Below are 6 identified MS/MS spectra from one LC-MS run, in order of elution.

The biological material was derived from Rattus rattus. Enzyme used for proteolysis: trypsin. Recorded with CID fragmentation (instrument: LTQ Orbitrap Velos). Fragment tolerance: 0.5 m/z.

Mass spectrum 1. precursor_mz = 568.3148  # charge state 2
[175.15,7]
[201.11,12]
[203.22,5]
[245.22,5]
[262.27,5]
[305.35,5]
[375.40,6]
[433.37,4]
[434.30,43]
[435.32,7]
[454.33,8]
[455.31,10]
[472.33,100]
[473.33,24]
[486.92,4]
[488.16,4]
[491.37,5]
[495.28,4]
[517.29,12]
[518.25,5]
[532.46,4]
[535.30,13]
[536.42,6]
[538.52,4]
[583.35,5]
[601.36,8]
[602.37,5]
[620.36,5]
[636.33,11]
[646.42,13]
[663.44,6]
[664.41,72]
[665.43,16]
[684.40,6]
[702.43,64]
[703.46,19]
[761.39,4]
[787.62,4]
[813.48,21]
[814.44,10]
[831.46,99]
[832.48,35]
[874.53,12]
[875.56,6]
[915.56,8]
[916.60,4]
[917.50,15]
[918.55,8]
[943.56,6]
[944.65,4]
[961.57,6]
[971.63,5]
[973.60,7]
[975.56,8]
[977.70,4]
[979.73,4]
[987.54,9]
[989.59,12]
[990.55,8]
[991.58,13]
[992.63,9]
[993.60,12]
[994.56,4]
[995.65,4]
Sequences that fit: {"(+304.21)-ETEPISR": "firm"}
Precursor mass error: -3.3 ppm
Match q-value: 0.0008
Measured neutral mass: 1134.615 Da
Fragment ions:
472.33 → y4
664.41 → b3
702.43 → y6
434.30 → b1
473.33 → y4 isotope
703.46 → y6 isotope
665.43 → b3 isotope
535.30 → b2
646.42 → b3-18
517.29 → b2-18
874.53 → b5
636.33 → a3
455.31 → y4-17
601.36 → y5
454.33 → y4-18
175.15 → y1
435.32 → b1 isotope
684.40 → y6-18
943.56 → b6-18
875.56 → b5 isotope
536.42 → b2 isotope
961.57 → b6
375.40 → y3
518.25 → b2-18 isotope
583.35 → y5-18
262.27 → y2
245.22 → y2-17
761.39 → b4
944.65 → b6-18 isotope

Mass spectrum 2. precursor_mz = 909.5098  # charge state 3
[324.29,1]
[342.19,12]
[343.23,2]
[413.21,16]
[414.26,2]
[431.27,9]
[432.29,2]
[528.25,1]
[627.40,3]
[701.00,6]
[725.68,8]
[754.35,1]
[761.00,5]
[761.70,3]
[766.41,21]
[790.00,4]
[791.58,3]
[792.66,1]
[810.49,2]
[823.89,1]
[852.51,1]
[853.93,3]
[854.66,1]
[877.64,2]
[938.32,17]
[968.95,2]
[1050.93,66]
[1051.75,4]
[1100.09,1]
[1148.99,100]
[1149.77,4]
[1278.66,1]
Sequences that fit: {"(+42.01)-SETAPVPQPASVAPEK(+304.21)PAATK(+304.21)": "good"}
Precursor mass error: -1.3 ppm
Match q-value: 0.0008
Measured neutral mass: 2725.508 Da
Fragment ions:
1148.99 → y17(2+)
1050.93 → y15(2+)
766.41 → y17(3+)
938.32 → y13(2+)
413.21 → b4-18
342.19 → b3-18
431.27 → b4
725.68 → y8(2+)
701.00 → y15(3+)
761.00 → y9(2+)
790.00 → y18(3+)
791.58 → y5
627.40 → b6
853.93 → y11(2+)
414.26 → b4-18 isotope
432.29 → b4 isotope
792.66 → y5 isotope
852.51 → b8

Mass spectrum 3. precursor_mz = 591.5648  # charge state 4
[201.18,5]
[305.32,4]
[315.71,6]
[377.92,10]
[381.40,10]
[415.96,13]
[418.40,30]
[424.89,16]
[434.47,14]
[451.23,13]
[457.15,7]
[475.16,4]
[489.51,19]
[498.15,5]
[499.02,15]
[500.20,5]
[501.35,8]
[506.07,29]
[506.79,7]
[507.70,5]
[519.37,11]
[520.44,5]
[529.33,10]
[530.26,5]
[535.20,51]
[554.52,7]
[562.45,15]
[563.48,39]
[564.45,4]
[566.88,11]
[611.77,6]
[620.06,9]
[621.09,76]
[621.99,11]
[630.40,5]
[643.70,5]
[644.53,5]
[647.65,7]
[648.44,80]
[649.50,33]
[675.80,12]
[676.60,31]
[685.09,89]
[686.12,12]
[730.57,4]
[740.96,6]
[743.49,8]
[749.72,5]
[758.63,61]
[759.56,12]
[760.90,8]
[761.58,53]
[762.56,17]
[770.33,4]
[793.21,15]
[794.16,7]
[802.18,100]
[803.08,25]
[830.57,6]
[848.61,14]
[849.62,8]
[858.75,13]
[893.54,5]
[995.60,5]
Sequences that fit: {"(+304.21)-LTELSM(+15.99)QDEELM(+15.99)K(+304.21)R": "firm"}
Precursor mass error: -1.4 ppm
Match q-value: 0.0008
Measured neutral mass: 2362.230 Da
Fragment ions:
802.18 → y10(2+)
685.09 → y8(2+)
648.44 → b3
621.09 → y7(2+)
758.63 → y9(2+)
761.58 → b4
535.20 → y10(3+)
563.48 → y6(2+)
649.50 → b3 isotope
418.40 → b1
506.07 → y9(3+)
762.56 → b4 isotope
499.02 → y5(2+)
793.21 → y10-18(2+)
562.45 → b7(2+)
848.61 → b5
434.47 → y4(2+)
858.75 → y11(2+)
519.37 → b2
377.92 → y3(2+)
620.06 → b8(2+)
743.49 → b4-18
501.35 → b2-18
830.57 → b5-18
630.40 → b3-18
995.60 → b6
520.44 → b2 isotope

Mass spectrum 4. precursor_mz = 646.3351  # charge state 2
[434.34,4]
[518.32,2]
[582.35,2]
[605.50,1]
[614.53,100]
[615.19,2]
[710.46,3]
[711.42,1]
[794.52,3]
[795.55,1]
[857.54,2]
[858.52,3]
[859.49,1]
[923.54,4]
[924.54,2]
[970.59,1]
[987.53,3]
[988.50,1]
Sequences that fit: {"(+304.21)-EFEFLM(+15.99)R": "good"}
Precursor mass error: -2.2 ppm
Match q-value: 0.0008
Measured neutral mass: 1290.656 Da
Fragment ions:
434.34 → b1
710.46 → b3
858.52 → y6
857.54 → b4
970.59 → b5
859.49 → y6 isotope

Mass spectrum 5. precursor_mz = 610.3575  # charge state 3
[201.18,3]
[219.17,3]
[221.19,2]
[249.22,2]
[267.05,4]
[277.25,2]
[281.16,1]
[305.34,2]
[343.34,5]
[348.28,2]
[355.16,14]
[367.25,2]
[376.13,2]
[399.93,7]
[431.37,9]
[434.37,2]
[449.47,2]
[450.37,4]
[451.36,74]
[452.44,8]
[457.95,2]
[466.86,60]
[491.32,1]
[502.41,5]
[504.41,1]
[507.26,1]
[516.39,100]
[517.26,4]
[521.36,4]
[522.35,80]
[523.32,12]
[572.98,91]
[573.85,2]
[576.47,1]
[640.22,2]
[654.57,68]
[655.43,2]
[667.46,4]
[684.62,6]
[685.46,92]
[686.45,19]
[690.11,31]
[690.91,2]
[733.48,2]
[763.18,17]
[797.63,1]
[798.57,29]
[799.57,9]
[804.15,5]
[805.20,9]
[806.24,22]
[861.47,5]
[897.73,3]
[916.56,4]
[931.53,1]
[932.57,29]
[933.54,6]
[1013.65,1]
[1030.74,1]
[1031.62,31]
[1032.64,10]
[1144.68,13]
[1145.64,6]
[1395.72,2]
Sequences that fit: {"(+304.21)-EGLEQAVLYAK(+304.21)": "firm"}
Precursor mass error: -2.7 ppm
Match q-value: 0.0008
Measured neutral mass: 1828.051 Da
Fragment ions:
516.39 → b7(2+)
685.46 → y3
572.98 → b8(2+)
522.35 → y2
451.36 → y1
654.57 → b9(2+)
466.86 → b6(2+)
690.11 → b10(2+)
1031.62 → b7
932.57 → b6
798.57 → y4
686.45 → y3 isotope
1144.68 → b8
523.32 → y2 isotope
1032.64 → b7 isotope
431.37 → b5(2+)
799.57 → y4 isotope
452.44 → y1 isotope
399.93 → y4(2+)
1145.64 → b8 isotope
933.54 → b6 isotope
861.47 → b5
343.34 → y3(2+)
667.46 → y3-18
897.73 → y5
733.48 → b4
457.95 → b6-18(2+)
1395.72 → y10
491.32 → b2

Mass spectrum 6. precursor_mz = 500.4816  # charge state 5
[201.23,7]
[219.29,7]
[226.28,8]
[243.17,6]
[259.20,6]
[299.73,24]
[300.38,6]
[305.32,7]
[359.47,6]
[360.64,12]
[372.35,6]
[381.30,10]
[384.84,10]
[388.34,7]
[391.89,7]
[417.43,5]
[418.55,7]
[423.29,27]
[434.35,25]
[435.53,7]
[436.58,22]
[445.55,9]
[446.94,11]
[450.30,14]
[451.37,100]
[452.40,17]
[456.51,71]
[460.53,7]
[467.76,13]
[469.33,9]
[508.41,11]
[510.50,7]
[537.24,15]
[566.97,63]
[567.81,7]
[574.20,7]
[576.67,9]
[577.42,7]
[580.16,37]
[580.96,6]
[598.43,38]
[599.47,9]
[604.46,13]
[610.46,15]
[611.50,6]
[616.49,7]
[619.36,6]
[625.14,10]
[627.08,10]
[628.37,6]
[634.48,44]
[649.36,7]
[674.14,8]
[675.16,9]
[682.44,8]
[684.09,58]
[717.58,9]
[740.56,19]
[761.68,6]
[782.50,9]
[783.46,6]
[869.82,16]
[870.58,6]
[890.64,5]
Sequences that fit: {"(+304.21)-ESQAK(+304.21)DVIEEYFK(+304.21)": "firm"}
Precursor mass error: -4.6 ppm
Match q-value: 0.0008
Measured neutral mass: 2497.372 Da
Fragment ions:
451.37 → y1
566.97 → y6(2+)
684.09 → b7(2+)
634.48 → b6(2+)
598.43 → y2
434.35 → b1 or y1-17
299.73 → y2(2+)
740.56 → b8(2+)
452.40 → y1 isotope
869.82 → b10(2+)
381.30 → y3(2+)
599.47 → y2 isotope
675.16 → b7-18(2+)
226.28 → y1(2+)
674.14 → y8(2+)
649.36 → b3
510.50 → y5(2+)
616.49 → y7(2+)
761.68 → y3